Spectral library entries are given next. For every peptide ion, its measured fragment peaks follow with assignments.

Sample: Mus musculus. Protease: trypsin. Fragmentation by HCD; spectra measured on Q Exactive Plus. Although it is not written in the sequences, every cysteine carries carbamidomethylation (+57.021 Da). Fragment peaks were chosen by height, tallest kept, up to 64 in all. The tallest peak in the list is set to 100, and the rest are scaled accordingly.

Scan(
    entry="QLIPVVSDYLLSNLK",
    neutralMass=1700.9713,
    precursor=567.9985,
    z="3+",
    mz=[119.049, 120.081, 123.080, 129.102, 130.086, 136.075, 143.117, 147.112, 159.091, 169.133, 173.128, 175.119, 183.148, 196.145, 197.128, 199.180, 201.123, 202.082, 203.065, 207.112, 211.144, 214.154, 217.132, 224.139, 227.175, 228.134, 233.164, 242.149, 249.159, 251.102, 260.196, 296.196, 302.148, 315.165, 330.143, 337.224, 339.203, 348.155, 355.233, 366.127, 374.238, 428.247, 438.271, 452.287, 461.272, 480.245, 487.321, 498.254, 533.344, 551.353, 573.713, 574.355, 631.334, 637.761, 673.403, 687.441, 714.377, 786.484, 834.471, 850.498, 852.483, 928.493, 965.532, 1052.557],
    intensity=[5, 100, 8, 17, 12, 72, 6, 20, 10, 17, 5, 11, 8, 5, 21, 9, 7, 8, 5, 9, 5, 10, 11, 9, 6, 6, 7, 20, 6, 6, 14, 11, 5, 12, 10, 10, 5, 9, 30, 6, 10, 6, 7, 5, 34, 6, 9, 23, 7, 22, 11, 57, 7, 9, 23, 31, 5, 12, 6, 13, 8, 8, 6, 13],
    assignment=["", "", "", "y1-18", "y1-17", "immonium Y", "", "y1", "", "PV-28 internal", "LS-28 internal", "", "IP-28 internal", "", "PV internal", "LI-28 internal", "LS internal", "SN internal", "SD internal", "", "IP internal", "a2", "", "b2-18", "LI internal", "NL internal", "", "b2", "", "", "y2", "PVV internal", "", "LSN internal", "", "b3-18", "", "", "b3", "SDY internal", "y3", "LLSN internal", "", "b4", "y4", "", "", "PVVSD internal", "b5-18", "b5", "", "y5", "", "", "", "y6", "", "", "b8-18", "y7", "b8", "", "y8", "y9"]
)
Match confidence: 99%

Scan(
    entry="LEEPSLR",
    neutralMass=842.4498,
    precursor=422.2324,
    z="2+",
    mz=[60.045, 66.446, 69.070, 70.066, 72.081, 74.061, 84.045, 84.081, 86.097, 87.056, 101.071, 102.055, 104.053, 110.071, 112.087, 113.071, 115.087, 120.081, 129.102, 130.086, 136.075, 147.112, 158.092, 165.102, 173.128, 175.119, 185.164, 187.143, 197.128, 201.123, 207.112, 209.091, 215.139, 221.128, 223.155, 232.140, 236.647, 241.080, 243.133, 251.150, 255.143, 259.091, 267.148, 271.176, 272.171, 274.187, 288.202, 375.235, 395.202, 439.228, 454.276, 455.260, 467.225, 472.287, 510.229, 538.298, 583.316, 595.318, 601.329, 643.342, 698.328, 712.363, 730.370, 757.344],
    intensity=[5, 2, 2, 14, 10, 3, 6, 12, 100, 2, 2, 10, 2, 11, 2, 2, 2, 42, 13, 4, 6, 6, 3, 4, 6, 23, 2, 2, 4, 3, 7, 3, 50, 8, 3, 2, 6, 2, 30, 3, 2, 2, 7, 2, 28, 9, 3, 6, 3, 3, 2, 5, 4, 57, 2, 5, 8, 5, 29, 2, 3, 3, 14, 2],
    assignment=["immonium S", "", "", "immonium P", "", "", "immonium E-18", "", "immonium L/I", "", "", "immonium E", "", "", "immonium R-17", "", "", "", "", "", "", "", "y1-17", "", "SL-28 internal", "y1", "", "", "", "SL internal", "", "", "a2", "", "", "", "y4^2", "EE-18 internal", "b2", "", "", "EE internal", "", "y2-17", "", "", "y2", "y3", "", "", "y4-18", "y4-17", "", "y4", "", "", "y5-18", "", "y5", "", "", "y6-18", "y6", ""]
)
Match confidence: 99%

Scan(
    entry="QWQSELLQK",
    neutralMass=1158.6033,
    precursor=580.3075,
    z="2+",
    mz=[84.045, 84.081, 86.097, 87.044, 87.056, 88.040, 101.071, 102.055, 104.053, 110.071, 120.081, 129.102, 130.065, 130.086, 136.075, 143.117, 147.112, 157.133, 159.091, 173.128, 175.119, 185.091, 185.164, 187.107, 197.128, 200.139, 201.122, 202.081, 213.159, 215.138, 228.134, 235.106, 240.134, 242.150, 257.161, 258.143, 269.139, 270.123, 275.171, 287.151, 288.202, 290.145, 298.117, 326.171, 330.165, 360.176, 388.255, 501.339, 563.285, 571.304, 634.321, 641.258, 669.277, 717.414, 747.404, 754.350, 784.302, 828.449, 845.470, 846.470, 901.468, 919.488, 946.520, 947.520],
    intensity=[23, 24, 100, 8, 5, 6, 23, 12, 17, 18, 39, 34, 9, 14, 30, 5, 24, 6, 8, 9, 24, 6, 21, 12, 7, 15, 7, 5, 7, 14, 15, 6, 7, 6, 7, 14, 5, 16, 9, 6, 9, 7, 9, 6, 5, 7, 10, 6, 13, 12, 8, 6, 6, 13, 7, 11, 6, 10, 8, 8, 7, 6, 6, 22],
    assignment=["immonium E-18", "immonium K-17", "immonium L/I", "", "", "", "a1", "immonium E", "", "", "", "y1-18", "", "y1-17", "", "", "y1", "", "immonium W", "", "", "", "", "", "", "", "", "", "", "", "", "", "", "", "y2-18", "y2-17", "", "", "y2", "a2", "", "", "b2-17", "", "SEL internal", "", "y3", "y4", "", "precursor-18^2", "", "", "", "y6", "", "b6-18", "", "y7-17", "y7", "y7+i", "", "", "", ""]
)
Match confidence: 99%